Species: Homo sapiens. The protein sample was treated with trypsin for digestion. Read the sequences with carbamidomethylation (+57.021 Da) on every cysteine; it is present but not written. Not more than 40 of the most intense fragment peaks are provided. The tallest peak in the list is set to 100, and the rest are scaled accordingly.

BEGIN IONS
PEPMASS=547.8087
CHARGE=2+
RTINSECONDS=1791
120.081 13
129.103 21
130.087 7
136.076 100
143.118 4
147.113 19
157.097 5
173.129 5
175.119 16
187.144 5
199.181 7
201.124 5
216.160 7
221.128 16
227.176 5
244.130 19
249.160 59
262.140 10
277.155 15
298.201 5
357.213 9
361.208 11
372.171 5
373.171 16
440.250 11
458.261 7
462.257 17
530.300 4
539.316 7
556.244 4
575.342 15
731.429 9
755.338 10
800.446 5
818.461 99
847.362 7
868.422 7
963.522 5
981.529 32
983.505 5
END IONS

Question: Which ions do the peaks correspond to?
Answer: y1+ = 147.11, y2+ = 262.14, y3+ = 361.21, y4+ = 462.26, y5+ = 575.34, y6+ = 731.43, y7+ = 818.46, y8+ = 981.53, b2+ = 277.16, y1-H2O+ = 129.10, y1-NH3+ = 130.09, y2-H2O+ = 244.13, y6-H2O++ = 357.21, y8-H2O+ = 963.52, a2+ = 249.16, internal TV-CO = 173.13, internal TV = 201.12, imm. Y = 136.08

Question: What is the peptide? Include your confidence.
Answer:
1. LYSRLTVDK (90%)

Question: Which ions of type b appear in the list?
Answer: b2.

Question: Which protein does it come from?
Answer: Immunoglobulin heavy constant gamma 4 (IGHG4, P01861), residues 286 to 294.

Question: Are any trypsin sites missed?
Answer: Yes: after R4 (1 in all).

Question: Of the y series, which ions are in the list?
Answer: y1, y2, y3, y4, y5, y6, y7 and y8.